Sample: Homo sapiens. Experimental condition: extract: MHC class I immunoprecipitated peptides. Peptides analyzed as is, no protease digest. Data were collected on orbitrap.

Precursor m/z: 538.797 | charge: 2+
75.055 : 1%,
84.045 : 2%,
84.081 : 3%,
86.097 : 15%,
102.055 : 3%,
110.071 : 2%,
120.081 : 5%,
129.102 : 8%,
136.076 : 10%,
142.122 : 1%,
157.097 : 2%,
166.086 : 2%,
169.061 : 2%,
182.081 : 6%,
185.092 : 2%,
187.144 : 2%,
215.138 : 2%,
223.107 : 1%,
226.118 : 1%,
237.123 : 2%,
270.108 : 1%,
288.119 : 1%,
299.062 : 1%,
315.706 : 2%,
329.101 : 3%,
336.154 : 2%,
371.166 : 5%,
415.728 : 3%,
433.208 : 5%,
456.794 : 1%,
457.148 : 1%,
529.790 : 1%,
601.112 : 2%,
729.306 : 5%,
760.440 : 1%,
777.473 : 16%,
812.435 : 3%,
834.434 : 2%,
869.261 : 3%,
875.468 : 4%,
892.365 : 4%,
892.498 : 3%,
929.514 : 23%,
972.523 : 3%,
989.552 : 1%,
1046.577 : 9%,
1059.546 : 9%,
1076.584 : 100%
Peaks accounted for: 166.086 y1 +F | 777.473 y6 | 892.498 y7 +D | 989.552 y8 +P | 185.092 b2 +SP | 812.435 b7 | 760.440 y6-NH3 | 875.468 y7-NH3 | 972.523 y8-NH3 | 157.097 a2 | 529.790 p-H2O 2+ | 1076.584 p | 86.097 Imm-L/I | 120.081 Imm-F
Interpretation: SPDSLRRVF (confidence 95%)
PTMs: none | Elemental formula: C47H77N15O14 | Taxon: Homo sapiens | Neutral mass: 1075.579 Da | Order not shown by the fragments: S4-R7